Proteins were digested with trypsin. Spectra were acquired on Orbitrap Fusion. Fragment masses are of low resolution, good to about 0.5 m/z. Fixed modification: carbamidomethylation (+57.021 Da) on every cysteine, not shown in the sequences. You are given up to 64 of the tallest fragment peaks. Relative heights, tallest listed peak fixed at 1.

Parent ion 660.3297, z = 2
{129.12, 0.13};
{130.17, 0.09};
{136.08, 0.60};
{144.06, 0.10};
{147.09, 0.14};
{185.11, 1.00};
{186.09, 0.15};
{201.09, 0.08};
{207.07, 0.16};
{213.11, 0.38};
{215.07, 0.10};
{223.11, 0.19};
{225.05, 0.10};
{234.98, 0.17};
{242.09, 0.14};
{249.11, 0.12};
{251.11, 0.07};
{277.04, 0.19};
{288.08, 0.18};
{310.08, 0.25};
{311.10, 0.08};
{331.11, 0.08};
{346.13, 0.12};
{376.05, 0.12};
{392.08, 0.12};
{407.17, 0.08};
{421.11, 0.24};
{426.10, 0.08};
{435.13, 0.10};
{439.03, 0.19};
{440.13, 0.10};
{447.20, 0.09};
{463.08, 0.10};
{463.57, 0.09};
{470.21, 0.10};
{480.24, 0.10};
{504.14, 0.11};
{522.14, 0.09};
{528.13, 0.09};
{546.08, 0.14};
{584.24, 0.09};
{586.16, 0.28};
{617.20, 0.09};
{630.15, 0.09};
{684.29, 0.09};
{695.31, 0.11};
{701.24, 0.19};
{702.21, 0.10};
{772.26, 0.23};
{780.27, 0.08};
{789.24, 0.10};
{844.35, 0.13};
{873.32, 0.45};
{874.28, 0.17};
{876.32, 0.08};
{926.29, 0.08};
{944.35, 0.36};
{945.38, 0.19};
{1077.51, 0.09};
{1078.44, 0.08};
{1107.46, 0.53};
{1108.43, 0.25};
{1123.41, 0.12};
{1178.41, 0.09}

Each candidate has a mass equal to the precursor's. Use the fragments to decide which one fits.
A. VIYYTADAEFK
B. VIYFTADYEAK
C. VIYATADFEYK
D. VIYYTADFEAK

VIYATADFEYK, option C. Matched b and y ions per candidate: 5 for A, 6 for B, 12 for C and 5 for D.

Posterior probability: 99%
Fragment annotation:
- 147.09: y1
- 310.08: y2
- 439.03: y3
- 586.16: y4
- 701.24: y5
- 772.26: y6
- 873.32: y7
- 944.35: y8
- 1107.46: y9
- 213.11: b2
- 376.05: b3
- 447.20: b4
- 129.12: y1-H2O
- 421.11: y3-H2O
- 185.11: a2
- 136.08: Imm-Y
- 702.21: y5 isotope
- 874.28: y7 isotope
- 945.38: y8 isotope
- 1108.43: y9 isotope